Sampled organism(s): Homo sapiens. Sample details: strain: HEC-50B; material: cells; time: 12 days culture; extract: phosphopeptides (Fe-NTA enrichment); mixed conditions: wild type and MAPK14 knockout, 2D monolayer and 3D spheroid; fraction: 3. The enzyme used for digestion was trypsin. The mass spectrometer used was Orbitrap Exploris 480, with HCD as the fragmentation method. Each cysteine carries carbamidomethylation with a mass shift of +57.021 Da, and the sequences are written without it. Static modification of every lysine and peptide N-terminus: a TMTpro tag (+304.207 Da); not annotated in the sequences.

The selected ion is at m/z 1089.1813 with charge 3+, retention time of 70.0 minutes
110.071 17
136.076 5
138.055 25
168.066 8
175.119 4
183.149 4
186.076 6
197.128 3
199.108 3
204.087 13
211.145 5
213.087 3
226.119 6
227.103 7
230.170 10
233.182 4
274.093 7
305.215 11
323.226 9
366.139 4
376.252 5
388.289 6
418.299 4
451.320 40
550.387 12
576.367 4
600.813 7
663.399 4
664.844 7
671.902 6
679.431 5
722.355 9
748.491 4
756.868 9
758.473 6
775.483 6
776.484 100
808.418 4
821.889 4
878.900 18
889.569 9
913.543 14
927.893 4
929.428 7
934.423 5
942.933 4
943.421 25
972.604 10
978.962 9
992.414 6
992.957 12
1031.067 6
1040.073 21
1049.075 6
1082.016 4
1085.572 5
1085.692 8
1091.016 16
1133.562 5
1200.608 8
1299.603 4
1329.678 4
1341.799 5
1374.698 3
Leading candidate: ALSSLHGDDQDS[Phospho]EDEVLT[Phospho]IPEVK
Chance of being right: 0.99
Modified residues: phosphorylation on S12 and phosphorylation on T18
Calculated monoisotopic mass: 3264.5337 Da
Precursor error: -3.6 ppm
Bonds covered: 14 of 22
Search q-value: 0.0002
Species: Homo sapiens
Observed mass: 3264.522 Da
Residues whose order the peaks leave open: L2-S3, G7-D9, S12-D14, V16-T18, I19-P20
Peak identities:
110.071 17 imm. H
136.076 5 ?
138.055 25 ?
168.066 8 ?
175.119 4 ?
183.149 4 int(IP-CO)
186.076 6 ?
197.128 3 ?
199.108 3 int(PE-CO)
204.087 13 ?
211.145 5 int(IP)
213.087 3 ?
226.119 6 ?
227.103 7 int(PE)
230.170 10 ?
233.182 4 ?
274.093 7 ?
305.215 11 tag ion
323.226 9 ?
366.139 4 ?
376.252 5 b1
388.289 6 ?
418.299 4 ?
451.320 40 y1
550.387 12 y2
576.367 4 b3
600.813 7 b9²⁺
663.399 4 b4
664.844 7 b10²⁺
671.902 6 ?
679.431 5 y3
722.355 9 b11²⁺
748.491 4 a5
756.868 9 b12-H3PO4²⁺
758.473 6 b5-H2O
775.483 6 ?
776.484 100 b5
808.418 4 ?
821.889 4 ?
878.900 18 b14-H3PO4²⁺
889.569 9 y5
913.543 14 b6
927.893 4 b14²⁺
929.428 7 ?
934.423 5 ?
942.933 4 ?
943.421 25 b15-H3PO4²⁺
972.604 10 y6-H3PO4
978.962 9 ?
992.414 6 b15²⁺
992.957 12 b16-H3PO4²⁺
1031.067 6 ?
1040.073 21 ?
1049.075 6 ?
1082.016 4 ?
1085.572 5 ?
1085.692 8 y7-H3PO4
1091.016 16 ?
1133.562 5 ?
1200.608 8 b9
1299.603 4 ?
1329.678 4 ?
1341.799 5 ?
1374.698 3 ?